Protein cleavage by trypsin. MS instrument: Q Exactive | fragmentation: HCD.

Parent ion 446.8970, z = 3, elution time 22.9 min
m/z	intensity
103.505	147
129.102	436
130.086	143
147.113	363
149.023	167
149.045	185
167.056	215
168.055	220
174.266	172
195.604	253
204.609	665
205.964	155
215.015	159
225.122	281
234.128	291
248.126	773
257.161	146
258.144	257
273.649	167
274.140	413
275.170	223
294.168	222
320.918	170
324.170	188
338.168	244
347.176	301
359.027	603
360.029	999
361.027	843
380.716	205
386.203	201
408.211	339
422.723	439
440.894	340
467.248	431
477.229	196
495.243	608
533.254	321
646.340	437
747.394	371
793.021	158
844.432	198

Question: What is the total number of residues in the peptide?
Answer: Its length is 11 residues.

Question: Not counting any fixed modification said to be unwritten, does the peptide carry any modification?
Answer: No reportable modification.

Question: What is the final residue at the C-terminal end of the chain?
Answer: Residue: lysine (K).

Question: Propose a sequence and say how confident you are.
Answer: RHNSPTLEEQK
Assignment confidence: 0.99
Alternatives: none close

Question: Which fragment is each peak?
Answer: y1 at 147.113; y2 at 275.170; y4 at 533.254; y5 at 646.340; y6 at 747.394; y7 at 844.432; y7^2 at 422.723; b2 at 294.168; b3 at 408.211; b3^2 at 204.609; b4 at 495.243; b4^2 at 248.126; b6^2 at 347.176; y1-18 at 129.102; y1-17 at 130.086; y2-18 at 257.161; y2-17 at 258.144; y3-18 at 386.203; b3-18^2 at 195.604; b4-18 at 477.229; b6-18^2 at 338.168; a4 at 467.248; precursor-18^3 at 440.894

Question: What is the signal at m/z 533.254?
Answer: m/z 533.254: y4, the last 4 residues (EEQK), charge 1+.

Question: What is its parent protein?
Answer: Glycine cleavage system P protein (LOC112278523, A0A2K1IAR7), residues 81 to 91.

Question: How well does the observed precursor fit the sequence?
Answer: Using the theoretical m/z of 446.8969, one obtains an error of +0.3 ppm.

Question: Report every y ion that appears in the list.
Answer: y1, y2, y4, y5, y6 and y7.